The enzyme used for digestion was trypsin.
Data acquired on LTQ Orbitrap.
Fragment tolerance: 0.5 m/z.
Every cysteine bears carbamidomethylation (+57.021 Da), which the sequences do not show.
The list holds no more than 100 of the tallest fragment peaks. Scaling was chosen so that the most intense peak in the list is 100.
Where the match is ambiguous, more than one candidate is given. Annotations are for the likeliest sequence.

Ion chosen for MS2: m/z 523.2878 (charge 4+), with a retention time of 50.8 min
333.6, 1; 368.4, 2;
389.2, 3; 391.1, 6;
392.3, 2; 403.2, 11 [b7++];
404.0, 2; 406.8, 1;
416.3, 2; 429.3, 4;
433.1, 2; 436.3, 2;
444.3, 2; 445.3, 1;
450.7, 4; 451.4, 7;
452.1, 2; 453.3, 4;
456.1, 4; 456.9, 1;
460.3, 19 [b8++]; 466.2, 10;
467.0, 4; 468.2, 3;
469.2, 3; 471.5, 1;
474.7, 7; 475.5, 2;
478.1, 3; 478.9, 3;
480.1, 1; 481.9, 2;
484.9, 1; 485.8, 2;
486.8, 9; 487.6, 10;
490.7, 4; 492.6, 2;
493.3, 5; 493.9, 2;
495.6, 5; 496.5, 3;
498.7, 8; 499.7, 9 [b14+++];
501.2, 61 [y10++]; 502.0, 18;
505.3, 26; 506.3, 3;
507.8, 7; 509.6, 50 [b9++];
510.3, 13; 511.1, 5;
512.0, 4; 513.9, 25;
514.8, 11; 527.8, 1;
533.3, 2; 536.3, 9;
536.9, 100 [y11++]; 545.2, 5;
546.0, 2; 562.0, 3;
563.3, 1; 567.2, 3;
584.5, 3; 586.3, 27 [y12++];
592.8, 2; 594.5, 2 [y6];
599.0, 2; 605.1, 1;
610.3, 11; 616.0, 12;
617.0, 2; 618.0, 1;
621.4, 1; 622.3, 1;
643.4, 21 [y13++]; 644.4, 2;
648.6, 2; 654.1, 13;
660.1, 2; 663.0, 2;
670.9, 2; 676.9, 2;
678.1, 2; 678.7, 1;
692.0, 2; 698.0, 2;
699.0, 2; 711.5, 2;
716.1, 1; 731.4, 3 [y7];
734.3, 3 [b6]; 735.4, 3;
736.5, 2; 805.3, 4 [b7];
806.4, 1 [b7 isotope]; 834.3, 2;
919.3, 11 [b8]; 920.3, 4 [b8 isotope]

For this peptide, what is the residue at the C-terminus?
K, lysine.

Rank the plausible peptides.
1) IMR[+6.0201]PDDANVAGNVHGGTILK[+6.0201] | near certain, 99%

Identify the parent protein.
Cytosolic acyl coenzyme A thioester hydrolase (Acot7, Q91V12), residues 60 to 79.

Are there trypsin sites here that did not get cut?
Zero missed sites.

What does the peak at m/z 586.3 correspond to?
The peak at m/z 586.3 comes from y12++, that is, the last 12 residues (VAGNVHGGTILK), charge 2+.

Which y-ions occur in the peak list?
y6, y7, y10, y11, y12 and y13.